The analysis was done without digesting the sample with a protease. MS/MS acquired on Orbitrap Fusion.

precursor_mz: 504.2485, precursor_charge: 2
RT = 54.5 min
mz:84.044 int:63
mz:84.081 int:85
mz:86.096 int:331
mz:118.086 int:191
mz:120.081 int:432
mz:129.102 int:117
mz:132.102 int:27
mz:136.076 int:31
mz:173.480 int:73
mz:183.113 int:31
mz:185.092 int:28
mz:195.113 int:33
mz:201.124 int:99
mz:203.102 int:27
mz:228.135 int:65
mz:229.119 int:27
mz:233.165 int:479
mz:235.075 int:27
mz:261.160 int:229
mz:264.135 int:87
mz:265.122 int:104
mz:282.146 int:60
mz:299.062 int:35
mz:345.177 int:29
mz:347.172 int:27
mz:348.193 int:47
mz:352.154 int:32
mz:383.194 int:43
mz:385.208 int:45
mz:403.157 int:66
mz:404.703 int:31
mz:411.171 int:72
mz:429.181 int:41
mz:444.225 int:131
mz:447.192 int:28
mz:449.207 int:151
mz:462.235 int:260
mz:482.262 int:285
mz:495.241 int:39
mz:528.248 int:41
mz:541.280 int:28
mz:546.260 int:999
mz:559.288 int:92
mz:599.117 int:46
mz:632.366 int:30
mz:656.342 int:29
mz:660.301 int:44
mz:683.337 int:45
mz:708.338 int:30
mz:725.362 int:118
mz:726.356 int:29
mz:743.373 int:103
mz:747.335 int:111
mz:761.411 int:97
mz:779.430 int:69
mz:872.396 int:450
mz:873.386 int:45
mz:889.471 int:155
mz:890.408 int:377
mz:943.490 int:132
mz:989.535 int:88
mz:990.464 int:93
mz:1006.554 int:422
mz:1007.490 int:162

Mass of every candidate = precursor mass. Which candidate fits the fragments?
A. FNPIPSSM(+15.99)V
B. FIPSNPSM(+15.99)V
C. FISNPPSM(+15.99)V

Answer: C (FISNPPSM(+15.99)V). The number of matched b and y ions is 6 for A, 10 for B and 14 for C.

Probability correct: 0.99
Fragment matches:
86.096  L/I immonium
118.086  y1
120.081  F immonium
185.092  internal PS
195.113  internal PP
201.124  y2-CH4SO
233.165  a2
235.075  internal SM(+15.99)
261.160  b2
264.135  internal PPS-H2O
265.122  y2
282.146  internal PPS
348.193  b3
352.154  y3
385.208  y4-CH4SO
429.181  internal PPSM(+15.99)
444.225  b4-H2O
449.207  y4
462.235  b4
482.262  y5-CH4SO
495.241  prec-H2O++
528.248  y5-H2O
541.280  b5-H2O
546.260  y5
559.288  b5
656.342  b6
660.301  y6
683.337  y7-CH4SO
725.362  b7-H2O
743.373  b7
747.335  y7
872.396  b8-H2O
873.386  b8-NH3
890.408  b8
1007.490  prec